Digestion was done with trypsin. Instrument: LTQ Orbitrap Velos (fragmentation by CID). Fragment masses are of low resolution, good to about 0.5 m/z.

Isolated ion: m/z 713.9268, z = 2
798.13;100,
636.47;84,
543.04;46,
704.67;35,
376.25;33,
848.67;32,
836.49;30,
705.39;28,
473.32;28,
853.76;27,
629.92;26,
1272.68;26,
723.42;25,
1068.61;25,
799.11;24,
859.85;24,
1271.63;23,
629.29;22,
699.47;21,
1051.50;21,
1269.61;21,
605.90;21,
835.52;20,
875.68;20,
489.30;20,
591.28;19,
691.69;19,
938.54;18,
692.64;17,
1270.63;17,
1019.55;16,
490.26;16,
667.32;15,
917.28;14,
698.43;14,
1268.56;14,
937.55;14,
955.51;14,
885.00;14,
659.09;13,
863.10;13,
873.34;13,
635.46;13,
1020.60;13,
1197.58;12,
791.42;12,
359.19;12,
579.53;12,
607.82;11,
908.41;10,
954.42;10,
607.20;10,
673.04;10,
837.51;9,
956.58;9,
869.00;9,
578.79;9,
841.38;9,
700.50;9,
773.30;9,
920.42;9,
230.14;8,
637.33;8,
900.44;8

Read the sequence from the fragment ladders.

The 2+ precursor at m/z 713.9268 corresponds to a neutral mass of 1425.839 Da.

The y ladder begins at 19.018 (water plus a proton) and is read from the C-terminus:
y1 376.25: +357.23 = K(+229.16)
y2 489.30: +113.05 = L/I
y3 636.47: +147.17 = F
y4 723.42: +86.95 = S
y5 836.49: +113.07 = L/I
y6 937.55: +101.06 = T
y7 1068.61: +131.06 = M
End of the y ladder to MH+: 358.24 = E with the terminal +229.16

b series, read from the N-terminus, starting from a proton (1.007):
b1 359.19: +358.18 = E with the terminal +229.16
b2 490.26: +131.07 = M
b3 591.28: +101.02 = T
b5 791.42: +200.14 = a mass that would fit A + E, or L/I + S, or T + V
b6 938.54: +147.12 = F
b7 1051.50: +112.96 = L/I
Last b -> MH+ - H2O (whole peptide): 357.34 = K(+229.16)

The matched peptide reads (+229.16)-EMTLSFLK(+229.16) and has a calculated mass of 1425.831 Da. Caveat: nothing in these steps tells L from I.

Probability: 99%
Peak annotations: y3 636.47 | p-H2O²⁺ 704.67 | y1 376.25 | y5 836.49 | y4 723.42 | y7 1068.61 | b7 1051.50 | y2 489.30 | b3 591.28 | b6 938.54 | b2 490.26 | y6 937.55 | b5 791.42 | b1 359.19 | y5+i 837.51 | b5-H2O 773.30 | b6-H2O 920.42 | y3+i 637.33